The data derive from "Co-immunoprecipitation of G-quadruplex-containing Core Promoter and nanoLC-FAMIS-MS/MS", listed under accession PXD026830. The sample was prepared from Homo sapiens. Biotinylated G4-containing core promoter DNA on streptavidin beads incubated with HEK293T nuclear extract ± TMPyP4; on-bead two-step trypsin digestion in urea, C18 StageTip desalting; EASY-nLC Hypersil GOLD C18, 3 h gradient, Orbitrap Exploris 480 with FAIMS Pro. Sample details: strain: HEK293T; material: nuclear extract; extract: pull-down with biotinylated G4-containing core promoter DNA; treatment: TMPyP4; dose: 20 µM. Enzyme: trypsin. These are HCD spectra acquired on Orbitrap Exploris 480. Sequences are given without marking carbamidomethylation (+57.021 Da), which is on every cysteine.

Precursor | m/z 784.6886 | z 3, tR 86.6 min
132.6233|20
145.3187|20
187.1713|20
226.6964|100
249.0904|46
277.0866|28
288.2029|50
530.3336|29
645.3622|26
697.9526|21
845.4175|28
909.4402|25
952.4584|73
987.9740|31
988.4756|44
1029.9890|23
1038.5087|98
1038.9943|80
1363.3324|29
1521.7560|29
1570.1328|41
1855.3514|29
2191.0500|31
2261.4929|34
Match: M(+15.99)ETASELGREEEDDVDLELR
Est. probability: 0.90
Modified residues: oxidation on M1
Formula: C94H154N26O42S
Monoisotopic mass: 2351.0435 Da
Intensity explained: 47%
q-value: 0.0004
From protein: Pre-mRNA-splicing factor SYF1 (XAB2, Q9HCS7)
Protein positions: 311-330
Protein's organism: Homo sapiens
Neutral mass: 2351.044 Da
Fragment annotation: 1038.5087 y18 2+ | 952.4584 y16 2+ | 288.2029 y2 | 249.0904 a2 | 988.4756 y17 2+ 13C | 987.9740 y17 2+ | 530.3336 y4 | 277.0866 b2 | 645.3622 y5 | 1029.9890 y18-NH3 2+